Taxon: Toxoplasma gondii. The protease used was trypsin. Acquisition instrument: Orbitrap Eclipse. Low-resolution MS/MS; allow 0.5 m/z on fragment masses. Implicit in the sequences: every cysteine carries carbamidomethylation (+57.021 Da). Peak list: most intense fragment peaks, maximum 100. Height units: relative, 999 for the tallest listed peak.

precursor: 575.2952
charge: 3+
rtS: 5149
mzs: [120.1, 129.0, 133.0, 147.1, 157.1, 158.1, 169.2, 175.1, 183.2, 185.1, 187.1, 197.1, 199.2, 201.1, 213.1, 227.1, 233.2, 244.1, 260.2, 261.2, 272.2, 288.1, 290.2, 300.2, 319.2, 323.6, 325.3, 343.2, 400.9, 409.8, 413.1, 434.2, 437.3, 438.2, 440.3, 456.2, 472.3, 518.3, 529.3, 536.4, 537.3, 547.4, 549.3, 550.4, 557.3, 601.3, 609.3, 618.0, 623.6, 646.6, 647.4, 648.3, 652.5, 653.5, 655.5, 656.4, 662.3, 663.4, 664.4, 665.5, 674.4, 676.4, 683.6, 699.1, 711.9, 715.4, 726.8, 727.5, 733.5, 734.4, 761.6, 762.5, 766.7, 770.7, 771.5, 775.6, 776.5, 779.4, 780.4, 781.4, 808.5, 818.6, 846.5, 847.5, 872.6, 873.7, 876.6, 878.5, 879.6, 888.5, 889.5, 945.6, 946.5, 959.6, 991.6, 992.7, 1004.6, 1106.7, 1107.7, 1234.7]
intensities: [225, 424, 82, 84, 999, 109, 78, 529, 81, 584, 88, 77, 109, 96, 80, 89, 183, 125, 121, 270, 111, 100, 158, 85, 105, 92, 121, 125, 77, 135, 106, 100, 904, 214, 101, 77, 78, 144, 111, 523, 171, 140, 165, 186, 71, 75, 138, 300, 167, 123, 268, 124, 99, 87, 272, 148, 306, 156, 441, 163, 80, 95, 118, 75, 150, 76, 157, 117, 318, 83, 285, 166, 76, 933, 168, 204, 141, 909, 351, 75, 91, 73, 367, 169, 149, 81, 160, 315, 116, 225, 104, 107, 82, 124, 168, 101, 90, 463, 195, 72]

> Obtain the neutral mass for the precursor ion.
Taking the proton mass 1.00728 off the m/z and then multiplying by 3 gives 1722.864 Da.

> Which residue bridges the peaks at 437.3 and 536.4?
Taking the difference yields 99.1, in agreement with valine (V), residue mass 99.1.

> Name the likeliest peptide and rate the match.
  ALSSMKDLVDQVFDR 0.99

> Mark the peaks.
120.1  immonium F
157.1  y1-H2O or a2
175.1  y1
185.1  b2
272.2  b3
290.2  y2
437.3  y3
438.2  y3 isotope
456.2  y11(3+)
472.3  b5-H2O
518.3  y4-H2O
536.4  y4
537.3  y4 isotope
601.3  b6-NH3
618.0  y10(2+)
647.4  y5-NH3
648.3  y5-NH3 isotope
664.4  y5
665.5  y5 isotope
683.6  y11(2+)
715.4  b7-H2O
733.5  b7
734.4  b7 isotope
766.7  b14-H2O(2+)
770.7  y13(2+)
775.6  b14(2+)
779.4  y6
780.4  y6 isotope
846.5  b8
847.5  b8 isotope
878.5  y7
879.6  y7 isotope
945.6  b9
946.5  b9 isotope
991.6  y8
992.7  y8 isotope
1106.7  y9
1107.7  y9 isotope
1234.7  y10

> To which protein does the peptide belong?
Uncharacterized protein (TGME49_227000, S8F125), residues 693 to 707.